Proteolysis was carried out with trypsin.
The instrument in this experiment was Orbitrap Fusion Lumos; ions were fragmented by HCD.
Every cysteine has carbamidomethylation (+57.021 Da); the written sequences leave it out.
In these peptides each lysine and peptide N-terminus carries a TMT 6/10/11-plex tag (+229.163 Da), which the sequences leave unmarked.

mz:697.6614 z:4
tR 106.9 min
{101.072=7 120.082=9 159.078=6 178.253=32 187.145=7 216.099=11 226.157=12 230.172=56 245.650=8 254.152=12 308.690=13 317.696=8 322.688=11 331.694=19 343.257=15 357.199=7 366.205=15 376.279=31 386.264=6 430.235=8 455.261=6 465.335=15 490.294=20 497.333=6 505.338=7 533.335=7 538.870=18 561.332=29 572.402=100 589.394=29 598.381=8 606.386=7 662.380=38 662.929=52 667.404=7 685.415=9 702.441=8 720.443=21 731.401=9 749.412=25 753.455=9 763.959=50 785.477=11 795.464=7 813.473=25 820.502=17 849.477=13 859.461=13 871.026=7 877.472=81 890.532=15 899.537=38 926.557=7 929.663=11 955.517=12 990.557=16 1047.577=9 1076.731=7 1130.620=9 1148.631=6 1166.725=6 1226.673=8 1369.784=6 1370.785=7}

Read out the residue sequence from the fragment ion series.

The neutral mass is 2786.616 Da for the 4+ precursor at m/z 697.6614.

The y series is read from the C-terminus and starts from water plus a proton (19.018):
y1 376.279: +357.261 = K(+229.16)
y3 572.402: +196.123 = a gap that fits P + V (order open)
y4 929.663: +357.261 = K(+229.16)
y5 1076.731: +147.068 = F
The last y ion falls 1710.89 short of MH+, which corresponds to a gap, not read here

b ladder (N-terminus first), start = proton (1.007):
b1 343.257: +342.250 = L/I with the terminal +229.16
b2 490.294: +147.037 = M(+15.99)
b3 561.332: +71.038 = A
b4 662.380: +101.048 = T
b5 749.412: +87.032 = S
b6 877.472: +128.060 = Q
b7 990.557: +113.085 = L/I
b8 1047.577: +57.020 = G
b9 1148.631: +101.054 = T

Joining the ladders at b 1148.631 and y 1076.731: 563.27 = a gap, not read here

Result: LM(+15.99)ATSQLGT(563.27 Da)FK(196.123 Da)K, incomplete where a mass is shown. L = Leu or Ile.

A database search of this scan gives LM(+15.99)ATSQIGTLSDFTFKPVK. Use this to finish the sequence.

- LSDFT: calculated 563.259, observed 563.27
- PV: calculated 196.121, observed 196.123
Its calculated mass is 2786.586 Da, and the precursor gives 2786.616.

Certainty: 0.99
Fragment assignments:
- 101.07: immonium Q
- 120.08: immonium F
- 159.08: internal-GT
- 216.10: internal-SQ
- 230.17: tag ion
- 343.26: b1
- 376.28: y1
- 430.24: internal-TSQI
- 465.34: y4²⁺
- 490.29: b2
- 497.33: b3-CH4SO
- 505.34: internal-FK
- 533.34: a3
- 538.87: y5²⁺
- 561.33: b3
- 572.40: y3
- 589.39: y6²⁺
- 598.38: b4-CH4SO
- 606.39: internal-TFK
- 662.38: b4
- 662.93: y7²⁺
- 685.42: b5-CH4SO
- 720.44: y8²⁺
- 731.40: b5-H2O
- 749.41: b5
- 753.46: internal-FTFK
- 763.96: y9²⁺
- 813.47: b6-CH4SO
- 820.50: y10²⁺
- 849.48: a6
- 859.46: b6-H2O
- 871.03: y11²⁺
- 877.47: b6
- 890.53: y12-H2O²⁺
- 899.54: y12²⁺
- 926.56: b7-CH4SO
- 929.66: y4
- 990.56: b7
- 1047.58: b8
- 1076.73: y5
- 1130.62: b9-H2O
- 1148.63: b9